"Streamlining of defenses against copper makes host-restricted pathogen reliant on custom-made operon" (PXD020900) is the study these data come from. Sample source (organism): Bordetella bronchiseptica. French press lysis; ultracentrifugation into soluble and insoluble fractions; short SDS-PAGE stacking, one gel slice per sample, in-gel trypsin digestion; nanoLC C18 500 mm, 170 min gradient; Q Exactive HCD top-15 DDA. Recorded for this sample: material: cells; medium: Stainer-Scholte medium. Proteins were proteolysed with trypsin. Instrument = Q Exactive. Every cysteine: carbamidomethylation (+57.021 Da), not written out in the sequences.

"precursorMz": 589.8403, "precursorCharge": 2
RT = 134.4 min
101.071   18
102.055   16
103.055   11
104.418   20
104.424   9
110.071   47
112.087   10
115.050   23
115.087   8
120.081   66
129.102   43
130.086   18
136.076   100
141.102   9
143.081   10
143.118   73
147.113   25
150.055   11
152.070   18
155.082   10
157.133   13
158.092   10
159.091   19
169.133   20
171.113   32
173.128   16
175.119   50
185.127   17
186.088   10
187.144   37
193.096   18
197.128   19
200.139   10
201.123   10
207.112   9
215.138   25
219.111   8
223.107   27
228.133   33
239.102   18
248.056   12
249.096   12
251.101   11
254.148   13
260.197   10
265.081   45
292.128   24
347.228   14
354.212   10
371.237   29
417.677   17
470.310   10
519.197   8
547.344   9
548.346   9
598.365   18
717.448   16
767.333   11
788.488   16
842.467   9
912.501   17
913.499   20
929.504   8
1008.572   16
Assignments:
147.113: y1
260.197: y2
347.228: y3
547.344: y5
717.448: y7
788.488: y8
1008.572: y10
171.113: b2
228.133: b3
129.102: y1-H2O
130.086: y1-NH3
143.118: a2
200.139: a3
292.128: AGY internal
136.076: imm. Y
Call: VAGYAAVTVSLK - firm, 99%
Mods: none
Calculated monoisotopic mass: 1177.6707 Da
Mass error: -3.9 ppm
Matched intensity: 33%
Backbone bonds with an ion: 8 of 11
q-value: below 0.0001
Protein's organism: Bordetella bronchiseptica